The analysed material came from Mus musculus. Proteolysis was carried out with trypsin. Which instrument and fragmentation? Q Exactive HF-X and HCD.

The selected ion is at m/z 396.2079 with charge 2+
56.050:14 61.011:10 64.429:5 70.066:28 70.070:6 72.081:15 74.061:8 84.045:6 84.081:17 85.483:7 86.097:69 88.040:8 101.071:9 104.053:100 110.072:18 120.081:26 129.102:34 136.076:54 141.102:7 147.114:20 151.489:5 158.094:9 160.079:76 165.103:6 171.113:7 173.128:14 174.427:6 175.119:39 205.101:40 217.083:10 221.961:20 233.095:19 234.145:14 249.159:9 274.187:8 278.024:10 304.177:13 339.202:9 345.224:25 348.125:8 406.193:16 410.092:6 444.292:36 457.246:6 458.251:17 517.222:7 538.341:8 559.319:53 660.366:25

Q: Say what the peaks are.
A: V immonium at 72.081; T immonium at 74.061; D immonium at 88.040; M immonium at 104.053; y1-NH3 at 158.094; y1 at 175.119; a2 at 205.101; b2 at 233.095; y2 at 274.187; y3 at 345.224; b3 at 348.125; y4 at 444.292; y5 at 559.319; y6 at 660.366

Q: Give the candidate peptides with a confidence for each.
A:
1. MTDVAVR - 99%

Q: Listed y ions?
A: y1, y2, y3, y4, y5 and y6.

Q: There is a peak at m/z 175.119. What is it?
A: m/z 175.119 is due to y1, that is, the last residue (R), charge 1+.

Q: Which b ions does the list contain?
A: b2 and b3.

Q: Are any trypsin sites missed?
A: Missed cleavages: none.